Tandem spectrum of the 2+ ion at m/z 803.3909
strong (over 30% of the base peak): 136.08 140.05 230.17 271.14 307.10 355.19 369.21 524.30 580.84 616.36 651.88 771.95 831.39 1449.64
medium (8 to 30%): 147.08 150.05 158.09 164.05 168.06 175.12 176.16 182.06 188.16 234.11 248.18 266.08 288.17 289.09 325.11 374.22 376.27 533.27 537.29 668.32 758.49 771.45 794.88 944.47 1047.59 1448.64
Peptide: [TMT6plex]-GSYMYIEASSP[Oxidation]R - highly likely
Modifications: a TMT 6/10/11-plex tag on the N-terminus and oxidation on P11
Molecular formula: C67[13C]4H109N16[15N]O23S
Calculated monoisotopic mass: 1604.7707 Da
Error: -2.2 ppm
Matched intensity: 30%
Bond coverage: 8 of 11
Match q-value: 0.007
Observed mass: 1604.767 Da
Interpreted peaks: imm. Y 136.08, y1-NH3 158.09, y1 175.12, tag ion 230.17, y2-NH3 271.14, y2 288.17, b2 374.22, y5 533.27, b3 537.29, b4 668.32, precursor-NH3++ 794.88, b5 831.39, b6 944.47

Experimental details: Origin (species): Nematostella vectensis. The sample: material: decellularized mesoglea (extracellular matrix). The protein sample was treated with trypsin for digestion. Instrument for these spectra: Q Exactive.